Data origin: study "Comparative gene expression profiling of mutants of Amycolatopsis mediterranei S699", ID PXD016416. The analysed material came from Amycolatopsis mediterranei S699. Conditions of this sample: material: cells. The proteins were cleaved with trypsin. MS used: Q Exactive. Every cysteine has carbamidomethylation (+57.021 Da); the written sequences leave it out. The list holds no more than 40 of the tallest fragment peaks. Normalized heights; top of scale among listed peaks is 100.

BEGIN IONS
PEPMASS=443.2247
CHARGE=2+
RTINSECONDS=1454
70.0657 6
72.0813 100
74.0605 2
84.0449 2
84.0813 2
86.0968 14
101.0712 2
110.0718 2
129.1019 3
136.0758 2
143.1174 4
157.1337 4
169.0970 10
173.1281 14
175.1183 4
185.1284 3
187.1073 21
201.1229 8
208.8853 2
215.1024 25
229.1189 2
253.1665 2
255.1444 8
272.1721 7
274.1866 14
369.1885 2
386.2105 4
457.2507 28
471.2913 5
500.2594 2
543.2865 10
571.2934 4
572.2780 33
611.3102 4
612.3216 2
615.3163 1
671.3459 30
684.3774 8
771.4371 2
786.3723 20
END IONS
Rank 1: VDVDANPR
Probability correct: 0.99
Calculated monoisotopic mass: 884.4352 Da
Error: -0.4 ppm
Matched intensity: 69%
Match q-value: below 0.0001
Protein's organism: Amycolatopsis mediterranei
Residues the ladder does not order: none
Ions assigned: 70.07: P immonium, 72.08: V immonium, 175.12: y1, 187.11: a2, 215.10: b2, 255.14: y2-NH3, 272.17: y2, 369.19: y3-NH3, 386.21: y3, 457.25: y4, 572.28: y5, 671.35: y6, 786.37: y7